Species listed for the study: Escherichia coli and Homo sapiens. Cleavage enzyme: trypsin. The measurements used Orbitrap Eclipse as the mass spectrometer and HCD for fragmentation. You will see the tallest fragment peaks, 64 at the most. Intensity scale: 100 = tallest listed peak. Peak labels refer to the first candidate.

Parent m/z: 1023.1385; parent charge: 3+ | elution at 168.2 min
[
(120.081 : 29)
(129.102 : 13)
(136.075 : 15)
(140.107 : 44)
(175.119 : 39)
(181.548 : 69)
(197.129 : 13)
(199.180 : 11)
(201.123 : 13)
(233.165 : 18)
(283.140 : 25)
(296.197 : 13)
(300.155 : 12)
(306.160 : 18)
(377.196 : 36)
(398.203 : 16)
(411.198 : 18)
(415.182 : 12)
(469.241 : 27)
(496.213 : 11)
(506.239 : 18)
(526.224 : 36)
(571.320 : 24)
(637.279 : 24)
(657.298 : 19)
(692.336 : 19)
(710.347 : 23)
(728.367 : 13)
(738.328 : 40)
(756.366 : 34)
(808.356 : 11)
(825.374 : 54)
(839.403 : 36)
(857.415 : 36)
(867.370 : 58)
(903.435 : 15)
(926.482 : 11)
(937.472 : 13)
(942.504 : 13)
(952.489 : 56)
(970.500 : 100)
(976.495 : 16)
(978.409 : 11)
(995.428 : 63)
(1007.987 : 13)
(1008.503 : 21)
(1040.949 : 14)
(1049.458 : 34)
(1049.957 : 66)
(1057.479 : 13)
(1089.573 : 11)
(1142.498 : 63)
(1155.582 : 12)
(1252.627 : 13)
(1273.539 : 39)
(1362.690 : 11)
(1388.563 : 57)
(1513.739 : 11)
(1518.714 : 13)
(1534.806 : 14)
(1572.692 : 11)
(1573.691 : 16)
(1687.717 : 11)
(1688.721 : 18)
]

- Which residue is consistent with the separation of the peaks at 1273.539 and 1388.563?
  The interval measures 115.024 and matches aspartate (D), residue mass 115.027.

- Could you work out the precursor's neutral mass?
  First m/z − 1.00728, then × 3: 3066.394 Da.

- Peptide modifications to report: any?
  Yes. The peptide carries the following: carbamidomethylation on K15.

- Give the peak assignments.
  y17++ = 1049.957 | y8+ = 995.428 | y9+ = 1142.498 | y7+ = 867.370 | y11+ = 1388.563 | b9-NH3+ = 952.489 | y6+ = 738.328 | y1+ = 175.119 | y10+ = 1273.539 | y3+ = 377.196 | int PGQQD = 526.224 | b8-NH3+ = 839.403 | immonium F = 120.081 | int PGQ = 283.140 | y5+ = 637.279 | y2+ = 306.160 | y13+ = 1688.721 | y4+ = 506.239 | int PGQQ = 411.198 | a2+ = 233.165 | y12+ = 1573.691 | y17-H2O++ = 1040.949 | int LS = 201.123 | y8-NH3+ = 978.409 | b13-NH3+ = 1362.690

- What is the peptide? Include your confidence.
  FLSNGHVTIPGQQDK(cam)DMFQETMEAMR
ID confidence: highly likely

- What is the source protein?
  Myosin-9 (MYH9, P35579, Homo sapiens), residues 302 to 327.

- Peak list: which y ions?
  y1, y2, y3, y4, y5, y6, y7, y8, y9, y10, y11, y12, y13 and y17.

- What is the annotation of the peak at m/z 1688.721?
  Ion y13+ is the peak at m/z 1688.721: the last 13 residues (DKDMFQETMEAMR), charge 1+.